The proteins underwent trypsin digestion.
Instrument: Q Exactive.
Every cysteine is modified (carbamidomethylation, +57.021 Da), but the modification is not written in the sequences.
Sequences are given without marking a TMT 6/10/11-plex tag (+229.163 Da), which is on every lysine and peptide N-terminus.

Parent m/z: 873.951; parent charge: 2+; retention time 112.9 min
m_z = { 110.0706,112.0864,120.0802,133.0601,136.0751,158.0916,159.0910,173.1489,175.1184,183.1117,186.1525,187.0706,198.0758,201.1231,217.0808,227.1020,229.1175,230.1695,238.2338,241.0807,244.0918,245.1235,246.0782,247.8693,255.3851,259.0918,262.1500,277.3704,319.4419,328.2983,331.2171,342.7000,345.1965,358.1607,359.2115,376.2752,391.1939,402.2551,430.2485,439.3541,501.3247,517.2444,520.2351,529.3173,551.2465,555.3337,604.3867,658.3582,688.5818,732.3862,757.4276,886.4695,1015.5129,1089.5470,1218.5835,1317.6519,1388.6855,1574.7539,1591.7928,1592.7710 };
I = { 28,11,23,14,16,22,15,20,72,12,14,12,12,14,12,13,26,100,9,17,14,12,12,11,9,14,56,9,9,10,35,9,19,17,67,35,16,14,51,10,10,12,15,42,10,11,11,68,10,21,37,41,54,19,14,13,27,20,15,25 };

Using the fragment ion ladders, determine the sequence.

The uncharged mass of the precursor at m/z 873.951 (2+) is 1745.887 Da.

Here is the y series, read from the C-terminus and starting from water plus a proton (19.018):
y1 175.1184: +156.1006 = R
y2 262.1500: +87.0316 = S
y3 391.1939: +129.0439 = E
y4 520.2351: +129.0412 = E
y6 732.3862: +212.1511 = perhaps L/I + V (order unknown)
y? 1089.5470: +357.1608 = an open gap
y? 1218.5835: +129.0365 = E
y? 1317.6519: +99.0684 = V
y? 1388.6855: +71.0336 = A
Subtract the last y ion from the whole peptide (MH+): 358.21 = E with the terminal +229.16

b series, reading in from the N-terminus, initial value a proton (1.007):
b1 359.2115: +358.2042 = E with the terminal +229.16
b2 430.2485: +71.0370 = A
b3 529.3173: +99.0688 = V
b4 658.3582: +129.0409 = E
b5 757.4276: +99.0694 = V
b6 886.4695: +129.0419 = E
b7 1015.5129: +129.0434 = E

The steps fix EAVEVEE<212.1511>EESR, where a mass stands for residues that they leave open.

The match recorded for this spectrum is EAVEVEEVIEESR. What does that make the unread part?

VI weighs 212.152, for the gap of 212.1511.
Its calculated mass is 1745.889 Da, and the precursor gives 1745.887.

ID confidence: almost certain, 99%
Labelled peaks: imm(R-NH3) 112.0864, y1-NH3 158.0916, y1 175.1184, internal-VE-CO 201.1231, internal-ES 217.0808, internal-VE 229.1175, tag ion 230.1695, internal-EE-H2O 241.0807, y2-NH3 245.1235, internal-EE 259.0918, y2 262.1500, a1 331.2171, internal-EVE 358.1607, b1 359.2115, y3 391.1939, a2 402.2551, b2 430.2485, a3 501.3247, y4 520.2351, b3 529.3173, b4 658.3582, y6 732.3862, b5 757.4276, b6 886.4695, b7 1015.5129, y9 1089.5470, y10 1218.5835, y11 1317.6519, y12 1388.6855